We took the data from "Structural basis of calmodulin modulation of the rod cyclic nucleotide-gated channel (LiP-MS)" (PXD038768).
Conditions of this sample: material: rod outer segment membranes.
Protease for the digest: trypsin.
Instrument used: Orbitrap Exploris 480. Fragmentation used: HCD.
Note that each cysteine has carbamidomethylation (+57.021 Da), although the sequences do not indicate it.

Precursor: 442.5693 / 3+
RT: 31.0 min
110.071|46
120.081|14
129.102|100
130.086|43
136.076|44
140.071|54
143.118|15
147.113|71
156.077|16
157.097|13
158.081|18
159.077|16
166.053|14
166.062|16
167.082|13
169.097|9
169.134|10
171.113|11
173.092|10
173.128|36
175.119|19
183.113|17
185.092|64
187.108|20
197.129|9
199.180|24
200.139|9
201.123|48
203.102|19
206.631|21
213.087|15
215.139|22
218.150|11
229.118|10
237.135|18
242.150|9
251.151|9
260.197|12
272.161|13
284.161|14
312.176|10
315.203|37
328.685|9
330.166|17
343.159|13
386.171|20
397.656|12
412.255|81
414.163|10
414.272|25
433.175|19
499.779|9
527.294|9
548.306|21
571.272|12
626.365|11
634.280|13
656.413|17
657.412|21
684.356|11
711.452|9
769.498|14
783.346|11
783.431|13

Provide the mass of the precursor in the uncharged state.
1324.686 Da; that is (m/z − 1.00728) times 3.

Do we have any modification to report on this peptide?
The answer is no.

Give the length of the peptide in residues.
The peptide has 12 residues.

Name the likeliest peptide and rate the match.
ETPSKEELPPAK 99%

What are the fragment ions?
147.11 (y1+), 218.15 (y2+), 315.20 (y3+), 412.26 (y4+), 206.63 (y4++), 783.43 (y7+), 499.78 (y9++), 548.31 (y10++), 129.10 (y1-H2O+), 130.09 (y1-NH3+), 200.14 (y2-H2O+), 201.12 (y2-NH3+), 213.09 (b2-H2O+), 783.35 (b7-H2O+), 203.10 (a2+), 571.27 (int(PSKEE)), 684.36 (int(PSKEEL))

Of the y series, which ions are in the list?
y1, y2, y3, y4, y7, y9 and y10.

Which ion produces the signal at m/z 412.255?
The annotation at m/z 412.255 is y4+, which stands for the last 4 residues (PPAK), charge 1+.